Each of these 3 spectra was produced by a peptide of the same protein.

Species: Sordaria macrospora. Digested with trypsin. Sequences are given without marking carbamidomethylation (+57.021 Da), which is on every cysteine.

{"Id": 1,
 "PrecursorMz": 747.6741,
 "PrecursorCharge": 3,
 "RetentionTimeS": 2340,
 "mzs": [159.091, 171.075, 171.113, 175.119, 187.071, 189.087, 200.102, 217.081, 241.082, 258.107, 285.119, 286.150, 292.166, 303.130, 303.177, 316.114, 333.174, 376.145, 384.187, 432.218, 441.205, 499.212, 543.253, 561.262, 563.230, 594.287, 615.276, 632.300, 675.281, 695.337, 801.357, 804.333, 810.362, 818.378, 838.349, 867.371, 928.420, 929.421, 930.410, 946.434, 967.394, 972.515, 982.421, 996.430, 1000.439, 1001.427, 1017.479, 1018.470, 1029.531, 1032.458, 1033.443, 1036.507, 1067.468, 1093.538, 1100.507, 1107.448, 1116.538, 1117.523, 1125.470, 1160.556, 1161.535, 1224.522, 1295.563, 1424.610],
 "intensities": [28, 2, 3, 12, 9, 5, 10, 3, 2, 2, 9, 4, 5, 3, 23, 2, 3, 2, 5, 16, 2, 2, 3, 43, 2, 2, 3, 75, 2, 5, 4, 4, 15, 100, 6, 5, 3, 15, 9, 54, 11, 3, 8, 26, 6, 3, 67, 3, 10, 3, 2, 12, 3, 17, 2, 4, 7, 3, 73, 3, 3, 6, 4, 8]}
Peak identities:
- y1, 175.119
- y2, 303.177
- y3, 432.218
- y4, 561.262
- y5, 632.300
- y6, 818.378
- y7, 946.434
- y8, 1017.479
- y9, 1116.538
- b6, 594.287
- b7, 695.337
- b8, 810.362
- b9, 867.371
- b10, 996.430
- b11, 1125.470
- b11^2, 563.230
- b12, 1224.522
- b13, 1295.563
- y2-17, 286.150
- y4-18, 543.253
- y5-17, 615.276
- y6-17, 801.357
- y7-18, 928.420
- y7-17, 929.421
- y8-17, 1000.439
- y18-17^2, 1033.443
- b11-18, 1107.448
- ST-18 internal, 171.075
- VA internal, 171.113
- GE internal, 187.071
- ST internal, 189.087
- AQ internal, 200.102
- TD internal, 217.081
- EQ internal, 258.107
- YK internal, 292.166
- GEE internal, 316.114
- Imm-W, 159.091
Sequences that fit:
* SAYKGSTDGEEVAQWAEEQR | 0.99

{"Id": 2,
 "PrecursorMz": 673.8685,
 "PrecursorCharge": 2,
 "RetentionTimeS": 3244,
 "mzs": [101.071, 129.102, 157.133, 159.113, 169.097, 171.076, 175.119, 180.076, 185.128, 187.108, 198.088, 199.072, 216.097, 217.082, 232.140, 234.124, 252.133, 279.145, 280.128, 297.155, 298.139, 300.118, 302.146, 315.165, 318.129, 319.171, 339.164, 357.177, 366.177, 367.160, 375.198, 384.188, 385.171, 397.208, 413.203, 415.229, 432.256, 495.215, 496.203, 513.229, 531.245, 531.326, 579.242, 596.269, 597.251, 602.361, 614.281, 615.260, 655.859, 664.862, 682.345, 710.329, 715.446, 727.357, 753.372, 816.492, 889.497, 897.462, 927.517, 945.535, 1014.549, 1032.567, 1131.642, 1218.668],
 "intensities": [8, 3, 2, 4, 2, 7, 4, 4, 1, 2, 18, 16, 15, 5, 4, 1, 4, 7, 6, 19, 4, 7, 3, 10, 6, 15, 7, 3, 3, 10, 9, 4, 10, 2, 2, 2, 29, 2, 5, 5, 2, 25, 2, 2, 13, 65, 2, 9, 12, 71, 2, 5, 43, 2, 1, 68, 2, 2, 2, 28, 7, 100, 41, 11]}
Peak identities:
- y1, 175.119
- y2, 232.140
- y3, 319.171
- y4, 432.256
- y5, 531.326
- y6, 602.361
- y7, 715.446
- y8, 816.492
- y9, 945.535
- y10, 1032.567
- y11, 1131.642
- y12, 1218.668
- b2, 216.097
- b3, 315.165
- b5, 531.245
- y3-17, 302.146
- y4-17, 415.229
- y9-18, 927.517
- y10-18, 1014.549
- b2-18, 198.088
- b2-17, 199.072
- b3-18, 297.155
- b3-17, 298.139
- b4-18, 384.188
- b4-17, 385.171
- b5-18, 513.229
- b6-18, 614.281
- b6-17, 615.260
- b7-18, 727.357
- b9-18, 897.462
- a1, 101.071
- prec-18^2, 664.862
- IA-28 internal, 157.133
- SV-28 internal, 159.113
- SV-18 internal, 169.097
- IA internal, 185.128
- SV internal, 187.108
- SE internal, 217.082
- SET-18 internal, 300.118
- SET internal, 318.129
Sequences that fit:
* QSVSETIAVLSGR | 0.99

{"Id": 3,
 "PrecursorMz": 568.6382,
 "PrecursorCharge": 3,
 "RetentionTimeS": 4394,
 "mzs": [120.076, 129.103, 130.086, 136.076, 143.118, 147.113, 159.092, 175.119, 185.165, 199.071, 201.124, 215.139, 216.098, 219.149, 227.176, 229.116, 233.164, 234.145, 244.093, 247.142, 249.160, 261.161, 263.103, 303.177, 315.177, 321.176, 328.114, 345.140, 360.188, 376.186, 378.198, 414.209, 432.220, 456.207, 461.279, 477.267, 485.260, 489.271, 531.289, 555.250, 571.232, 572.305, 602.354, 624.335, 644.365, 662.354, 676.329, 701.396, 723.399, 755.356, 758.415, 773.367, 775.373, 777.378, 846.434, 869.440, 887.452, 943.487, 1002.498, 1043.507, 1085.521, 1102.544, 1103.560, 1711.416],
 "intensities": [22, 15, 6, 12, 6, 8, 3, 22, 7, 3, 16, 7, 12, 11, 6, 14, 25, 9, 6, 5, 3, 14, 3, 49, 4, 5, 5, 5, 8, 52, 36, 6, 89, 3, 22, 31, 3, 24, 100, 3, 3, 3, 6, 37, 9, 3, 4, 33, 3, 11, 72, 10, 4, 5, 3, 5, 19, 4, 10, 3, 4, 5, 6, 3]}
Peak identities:
- y1, 175.119
- y3, 303.177
- y4, 432.220
- y5, 531.289
- y6, 644.365
- y7, 701.396
- y8, 758.415
- y9, 887.452
- y11, 1102.544
- b2, 261.161
- b3, 376.186
- b4, 489.271
- b5, 602.354
- y4-18, 414.209
- y9-18, 869.440
- y11-17, 1085.521
- b10-17, 1043.507
- a2, 233.164
- DI-28 internal, 201.124
- IT internal, 215.139
- TN internal, 216.098
- II internal, 227.176
- DI internal, 229.116
- NE internal, 244.093
- FD internal, 263.103
- TNE internal, 345.140
Sequences that fit:
* IFDIITNEGGLVEGAR | 0.99
Looks chimeric with: ETDKDAIKQYLEDVFVGSSK [z=4] - y1 147.113, y2 234.145, y3 321.176, y4 378.198, y5 477.267, y6 624.335, y7 723.399, b7 773.367

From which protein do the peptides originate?
Intracellular protein transport protein (SMACR_02371, A0A8S8ZQM3).

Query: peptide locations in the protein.
QSVSETIAVLSGR (12-24), IFDIITNEGGLVEGAR (202-217), SAYKGSTDGEEVAQWAEEQR (255-274).

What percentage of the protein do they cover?
That is 49 of 1190 residues, so 4%.